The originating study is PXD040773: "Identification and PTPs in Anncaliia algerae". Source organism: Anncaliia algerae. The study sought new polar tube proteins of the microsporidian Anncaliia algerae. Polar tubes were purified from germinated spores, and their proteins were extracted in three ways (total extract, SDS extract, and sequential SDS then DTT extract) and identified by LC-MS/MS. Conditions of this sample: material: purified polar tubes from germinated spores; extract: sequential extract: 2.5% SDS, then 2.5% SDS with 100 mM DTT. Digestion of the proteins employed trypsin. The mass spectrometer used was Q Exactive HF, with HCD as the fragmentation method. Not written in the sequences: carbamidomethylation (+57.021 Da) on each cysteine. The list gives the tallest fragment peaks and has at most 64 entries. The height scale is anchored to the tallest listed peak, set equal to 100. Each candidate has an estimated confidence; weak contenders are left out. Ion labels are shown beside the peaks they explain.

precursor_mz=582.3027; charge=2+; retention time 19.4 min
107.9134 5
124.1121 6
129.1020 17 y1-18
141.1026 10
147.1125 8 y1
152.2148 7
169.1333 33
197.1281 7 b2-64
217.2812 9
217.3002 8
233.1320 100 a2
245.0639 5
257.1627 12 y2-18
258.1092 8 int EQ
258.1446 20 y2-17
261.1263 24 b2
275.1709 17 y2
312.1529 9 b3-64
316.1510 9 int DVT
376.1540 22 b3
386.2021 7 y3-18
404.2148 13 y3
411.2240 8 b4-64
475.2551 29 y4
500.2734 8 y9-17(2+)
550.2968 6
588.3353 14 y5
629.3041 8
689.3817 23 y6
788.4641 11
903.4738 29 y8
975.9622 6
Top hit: M[Oxidation]IDVTIAEQK
Confidence: very strong
Modified residues: oxidation on M1
Molecular formula: C49H86N12O18S
Theoretical neutral mass: 1162.5904 Da
Bond coverage: 8 of 9
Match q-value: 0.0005
Organism: Anncaliia algerae
Observed mass: 1162.591 Da
Stretches of unproven order: M1-I2